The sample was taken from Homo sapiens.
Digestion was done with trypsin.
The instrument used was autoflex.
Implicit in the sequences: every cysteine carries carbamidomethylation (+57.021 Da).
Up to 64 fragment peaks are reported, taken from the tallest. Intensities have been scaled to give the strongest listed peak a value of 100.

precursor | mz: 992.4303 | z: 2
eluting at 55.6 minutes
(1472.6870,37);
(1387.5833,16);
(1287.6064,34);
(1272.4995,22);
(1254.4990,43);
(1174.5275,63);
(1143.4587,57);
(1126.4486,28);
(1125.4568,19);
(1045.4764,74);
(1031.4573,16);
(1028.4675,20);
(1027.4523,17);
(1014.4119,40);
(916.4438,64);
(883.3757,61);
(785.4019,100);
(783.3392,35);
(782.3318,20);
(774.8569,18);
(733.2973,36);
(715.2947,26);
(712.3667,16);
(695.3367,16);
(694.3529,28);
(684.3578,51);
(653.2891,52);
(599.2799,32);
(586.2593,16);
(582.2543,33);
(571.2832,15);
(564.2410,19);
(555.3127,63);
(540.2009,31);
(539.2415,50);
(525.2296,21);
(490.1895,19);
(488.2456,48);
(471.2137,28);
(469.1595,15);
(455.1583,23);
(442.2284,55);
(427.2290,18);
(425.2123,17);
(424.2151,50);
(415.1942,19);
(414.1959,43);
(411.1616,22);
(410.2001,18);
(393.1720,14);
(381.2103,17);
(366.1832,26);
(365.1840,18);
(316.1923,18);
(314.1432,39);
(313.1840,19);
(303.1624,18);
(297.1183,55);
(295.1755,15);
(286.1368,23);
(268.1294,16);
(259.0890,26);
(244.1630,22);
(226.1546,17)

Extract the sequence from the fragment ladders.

The precursor appears at m/z 992.4303 with charge 2+; its neutral mass is 1982.846 Da.

y series (read from the C-terminus; start 19.018, water plus a proton):
y2 244.1630: +225.1452 = a gap that may be K + P (this step gives no order)
y3 411.1616: +166.9986 = S(+79.97)
y4 540.2009: +129.0393 = E
y5 653.2891: +113.0882 = L/I
y6 782.3318: +129.0427 = E
y7 883.3757: +101.0439 = T
y8 1014.4119: +131.0362 = M
y9 1143.4587: +129.0468 = E
y10 1272.4995: +129.0408 = E
Gap from the last y ion to MH+: 711.35 = residues left unassigned

b series, read from the N-terminus, starting from a proton (1.007):
b? 286.1368: +285.1295 = a gap that may be E + R, or V + W (this step gives no order)
b? 414.1959: +128.0591 = Q
b? 471.2137: +57.0178 = G
b? 599.2799: +128.0662 = Q
b? 712.3667: +113.0868 = L/I

Putting the steps together: [285.1295 Da]QGQLEEMTELES[Phospho][225.1452 Da]. This is not a full sequence. I and L are not distinguished.

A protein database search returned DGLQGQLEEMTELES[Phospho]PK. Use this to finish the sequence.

DGL weighs 285.132, for the gap of 285.1295.
PK weighs 225.148, for the gap of 225.1452.
Calculated mass 1982.854 Da; observed 1982.846 Da.

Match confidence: very high
Labelled peaks:
y2-H2O: 226.1546
y2: 244.1630
internal EE: 259.0890
b3-H2O: 268.1294
b3: 286.1368
y3-H3PO4: 313.1840
internal QGQ: 314.1432
y3: 411.1616
b4: 414.1959
internal LQGQ: 427.2290
y4-H3PO4: 442.2284
b5: 471.2137
y4: 540.2009
y5-H3PO4: 555.3127
a6: 571.2832
b6-NH3: 582.2543
b6: 599.2799
y5: 653.2891
y6-H3PO4: 684.3578
b7-H2O: 694.3529
b7-NH3: 695.3367
b7: 712.3667
y6: 782.3318
y7-H3PO4: 785.4019
y7: 883.3757
y8-H3PO4: 916.4438
y8: 1014.4119
y9-H3PO4: 1045.4764
y9-H2O: 1125.4568
y9-NH3: 1126.4486
y9: 1143.4587
y10-H3PO4: 1174.5275
y10-H2O: 1254.4990
y10: 1272.4995
y11-H3PO4: 1287.6064
y13-H3PO4: 1472.6870